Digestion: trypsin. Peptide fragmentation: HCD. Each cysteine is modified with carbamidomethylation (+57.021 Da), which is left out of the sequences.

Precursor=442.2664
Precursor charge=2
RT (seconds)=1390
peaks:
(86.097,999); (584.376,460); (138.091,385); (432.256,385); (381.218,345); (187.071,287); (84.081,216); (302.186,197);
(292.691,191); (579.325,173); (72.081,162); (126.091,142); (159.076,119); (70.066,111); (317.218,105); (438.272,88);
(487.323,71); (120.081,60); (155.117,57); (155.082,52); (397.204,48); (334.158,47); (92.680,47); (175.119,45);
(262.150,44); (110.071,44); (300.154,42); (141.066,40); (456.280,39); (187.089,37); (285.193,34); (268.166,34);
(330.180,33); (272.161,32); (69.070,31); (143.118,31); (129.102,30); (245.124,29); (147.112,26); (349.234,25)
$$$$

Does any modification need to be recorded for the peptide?
Yes. What should be reported: acetylation on K7.

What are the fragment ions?
70.066  P immonium
84.081  K-NH3 immonium
86.097  L/I immonium
126.091  K(ac)-NH3 immonium
129.102  y1-H2O
143.118  K(ac) immonium
147.112  y1
155.082  int. PG
159.076  a2
187.071  b2
268.166  int. IPG
272.161  a3
292.691  y5++
300.154  b3
317.218  y2
349.234  y6++
397.204  b4
438.272  int. PGLK[+42.0106]
487.323  y4
584.376  y5

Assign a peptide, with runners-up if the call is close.
GEIPGLK[+42.0106]K, probability 90%

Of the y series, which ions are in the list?
y1, y2, y4, y5 and y6.

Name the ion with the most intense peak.
m/z 86.097 is L/I immonium: the immonium ion of leucine or isoleucine.

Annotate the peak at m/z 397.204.
The ion observed at m/z 397.204 is b4. It represents the first 4 residues (GEIP), charge 1+.